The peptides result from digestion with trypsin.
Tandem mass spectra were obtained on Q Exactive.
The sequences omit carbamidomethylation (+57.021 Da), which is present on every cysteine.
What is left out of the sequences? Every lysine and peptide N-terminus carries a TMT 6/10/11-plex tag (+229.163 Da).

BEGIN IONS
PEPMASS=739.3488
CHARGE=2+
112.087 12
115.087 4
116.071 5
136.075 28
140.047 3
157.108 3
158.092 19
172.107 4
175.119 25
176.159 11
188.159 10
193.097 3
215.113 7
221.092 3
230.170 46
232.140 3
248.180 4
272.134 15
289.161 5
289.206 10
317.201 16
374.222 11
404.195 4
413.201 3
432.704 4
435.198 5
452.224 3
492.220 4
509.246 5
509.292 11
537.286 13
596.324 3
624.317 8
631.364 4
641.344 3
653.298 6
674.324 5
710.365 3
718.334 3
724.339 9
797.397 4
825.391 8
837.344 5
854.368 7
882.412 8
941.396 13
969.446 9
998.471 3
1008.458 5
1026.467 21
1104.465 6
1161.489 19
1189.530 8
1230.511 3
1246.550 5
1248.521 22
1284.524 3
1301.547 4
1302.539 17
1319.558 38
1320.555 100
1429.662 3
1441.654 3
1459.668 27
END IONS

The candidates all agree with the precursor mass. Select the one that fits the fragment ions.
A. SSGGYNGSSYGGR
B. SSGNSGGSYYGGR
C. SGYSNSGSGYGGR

Choice C (SGYSNSGSGYGGR).

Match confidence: firm
Ion assignments: [(112.087, "immonium R-NH3"), (136.075, "immonium Y"), (157.108, "y1-H2O"), (158.092, "y1-NH3"), (175.119, "y1"), (193.097, "int GY-CO"), (215.113, "y2-NH3"), (221.092, "int GY"), (230.170, "tag ion"), (232.140, "y2"), (272.134, "y3-NH3"), (289.161, "y3"), (289.206, "a1"), (317.201, "b1"), (374.222, "b2"), (435.198, "y4-NH3"), (452.224, "y4"), (492.220, "y5-NH3"), (509.246, "y5"), (509.292, "a3"), (537.286, "b3"), (596.324, "a4"), (624.317, "b4"), (653.298, "y7"), (797.397, "a6"), (825.391, "b6"), (837.344, "y9-NH3"), (854.368, "y9"), (882.412, "b7"), (941.396, "y10"), (969.446, "b8"), (998.471, "a9"), (1008.458, "b9-H2O"), (1026.467, "b9"), (1104.465, "y11"), (1161.489, "y12"), (1189.530, "b10"), (1246.550, "b11")]